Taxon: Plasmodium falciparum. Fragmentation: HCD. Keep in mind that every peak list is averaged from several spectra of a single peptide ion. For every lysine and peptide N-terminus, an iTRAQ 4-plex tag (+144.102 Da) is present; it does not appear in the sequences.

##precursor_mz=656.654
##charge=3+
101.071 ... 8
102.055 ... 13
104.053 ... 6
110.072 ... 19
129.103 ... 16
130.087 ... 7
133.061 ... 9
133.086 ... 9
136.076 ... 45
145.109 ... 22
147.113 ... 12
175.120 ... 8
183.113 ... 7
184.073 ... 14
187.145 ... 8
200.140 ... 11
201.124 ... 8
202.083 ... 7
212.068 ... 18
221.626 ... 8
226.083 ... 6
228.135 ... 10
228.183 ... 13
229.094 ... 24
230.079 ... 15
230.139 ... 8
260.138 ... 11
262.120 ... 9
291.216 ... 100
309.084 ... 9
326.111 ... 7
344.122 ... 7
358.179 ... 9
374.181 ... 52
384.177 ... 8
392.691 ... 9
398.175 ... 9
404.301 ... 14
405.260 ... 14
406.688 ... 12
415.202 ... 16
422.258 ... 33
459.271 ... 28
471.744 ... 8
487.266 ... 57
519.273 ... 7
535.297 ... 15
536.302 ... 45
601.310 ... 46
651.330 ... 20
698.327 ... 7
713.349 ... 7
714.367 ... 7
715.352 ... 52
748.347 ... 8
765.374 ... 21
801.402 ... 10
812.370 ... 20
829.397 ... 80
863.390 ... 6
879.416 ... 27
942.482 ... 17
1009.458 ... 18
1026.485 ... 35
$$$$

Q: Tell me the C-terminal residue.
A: The residue is lysine (K).

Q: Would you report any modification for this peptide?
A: Negative.

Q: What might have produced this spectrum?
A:
1. DNINNNIFNNDNMK: 0.99

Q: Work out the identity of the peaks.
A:
y1 291.216
y2 422.258
y3 536.302
y4 651.330
y5 765.374
y6 879.416
y7 1026.485
b1 260.138
b2 374.181
b3 487.266
b4 601.310
b5 715.352
b6 829.397
b7 942.482
y3-NH3 519.273
y5-NH3 748.347
y7-NH3 1009.458
b5-NH3 698.327
b6-NH3 812.370
a3 459.271
a6 801.402
int(NI-CO) 200.140
int(ND-CO) 202.083
int(NI) 228.135
int(NN) 229.094
int(ND) 230.079
int(FN) 262.120
int(NND) 344.122
Imm-M 104.053
cleaved tag 145.109